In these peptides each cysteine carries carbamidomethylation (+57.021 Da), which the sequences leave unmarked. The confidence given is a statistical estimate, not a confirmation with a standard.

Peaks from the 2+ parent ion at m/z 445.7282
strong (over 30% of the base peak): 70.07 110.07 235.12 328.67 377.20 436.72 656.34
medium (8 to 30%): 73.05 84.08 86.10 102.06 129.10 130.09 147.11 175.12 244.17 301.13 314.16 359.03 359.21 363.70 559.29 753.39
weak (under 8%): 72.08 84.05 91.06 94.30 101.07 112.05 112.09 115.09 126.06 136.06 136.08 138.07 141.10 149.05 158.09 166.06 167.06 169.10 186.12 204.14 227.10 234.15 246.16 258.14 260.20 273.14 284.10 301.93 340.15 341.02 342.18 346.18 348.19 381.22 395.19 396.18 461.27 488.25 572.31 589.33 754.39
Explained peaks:
175.12 y1 +R
359.21 y3 +PS
488.25 y4 +E
559.29 y5 +A
656.34 y6 +P
328.67 y6++
753.39 y7 +P
377.20 y7++
235.12 b2 +HP
158.09 y1-NH3
342.18 y3-NH3
314.16 b3-H2O
436.72 prec-H2O++
141.10 internal-PA-CO
169.10 internal-PA
227.10 internal-EP
395.19 internal-PPAE
70.07 immonium P
84.05 immonium E-H2O
102.06 immonium E
110.07 immonium H
112.09 immonium R-NH3
Peptide: HPPAEPSR
Match confidence: 99%
Monoisotopic mass: 889.4406 Da
Bonds covered: 6 of 7
Source protein: Procollagen galactosyltransferase 1 (COLGALT1, Q8NBJ5)
Taxon: Homo sapiens

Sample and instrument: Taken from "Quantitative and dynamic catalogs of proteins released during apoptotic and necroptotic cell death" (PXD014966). organism=Homo sapiens. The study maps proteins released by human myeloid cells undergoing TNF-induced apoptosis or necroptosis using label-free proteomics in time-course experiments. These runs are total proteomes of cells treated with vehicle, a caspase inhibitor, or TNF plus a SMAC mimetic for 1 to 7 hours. Sample conditions: treatment: vehicle (DMSO); time: 7 h; method: label-free. Digestion of the proteins employed trypsin. Precursors were fragmented using HCD.